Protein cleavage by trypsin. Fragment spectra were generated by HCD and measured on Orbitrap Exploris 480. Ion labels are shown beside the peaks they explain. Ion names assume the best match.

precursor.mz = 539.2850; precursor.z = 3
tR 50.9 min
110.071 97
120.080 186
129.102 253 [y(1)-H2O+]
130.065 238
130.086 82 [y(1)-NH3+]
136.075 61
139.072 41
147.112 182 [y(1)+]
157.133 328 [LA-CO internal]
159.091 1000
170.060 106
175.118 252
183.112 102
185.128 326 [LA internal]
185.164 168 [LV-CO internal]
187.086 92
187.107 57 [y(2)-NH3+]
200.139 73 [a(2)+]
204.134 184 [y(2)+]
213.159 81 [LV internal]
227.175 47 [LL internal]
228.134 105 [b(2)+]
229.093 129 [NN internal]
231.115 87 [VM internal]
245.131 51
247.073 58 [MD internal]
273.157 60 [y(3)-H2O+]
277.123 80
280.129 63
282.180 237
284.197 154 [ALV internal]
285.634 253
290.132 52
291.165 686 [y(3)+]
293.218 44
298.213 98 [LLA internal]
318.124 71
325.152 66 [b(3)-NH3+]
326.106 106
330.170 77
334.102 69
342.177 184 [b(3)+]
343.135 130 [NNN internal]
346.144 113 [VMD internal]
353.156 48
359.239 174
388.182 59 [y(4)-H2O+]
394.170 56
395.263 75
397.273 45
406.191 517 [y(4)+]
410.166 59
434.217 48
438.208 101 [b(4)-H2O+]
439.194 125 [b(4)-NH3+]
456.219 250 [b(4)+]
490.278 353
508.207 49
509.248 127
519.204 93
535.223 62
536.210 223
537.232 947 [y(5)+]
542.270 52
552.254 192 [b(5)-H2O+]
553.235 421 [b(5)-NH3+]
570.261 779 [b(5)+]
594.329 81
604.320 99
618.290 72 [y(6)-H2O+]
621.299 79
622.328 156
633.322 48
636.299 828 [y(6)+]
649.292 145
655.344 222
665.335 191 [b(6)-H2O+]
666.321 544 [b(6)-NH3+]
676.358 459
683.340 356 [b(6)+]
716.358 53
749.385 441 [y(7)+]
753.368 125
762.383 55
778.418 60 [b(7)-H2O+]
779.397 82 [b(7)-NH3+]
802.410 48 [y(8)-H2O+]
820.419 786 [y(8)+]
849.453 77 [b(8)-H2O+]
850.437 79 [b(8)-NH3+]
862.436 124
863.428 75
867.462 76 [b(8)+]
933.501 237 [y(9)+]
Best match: QVNNNLLALVMDSGK - 99%
Modifications: none
Chemical formula: C68H118N20O23S
Calculated monoisotopic mass: 1614.8399 Da
Intensity explained: 63%
Cleavages seen: 13 of 14
Precursor neutral mass: 1614.833 Da
Stretches of unproven order: Q1-V2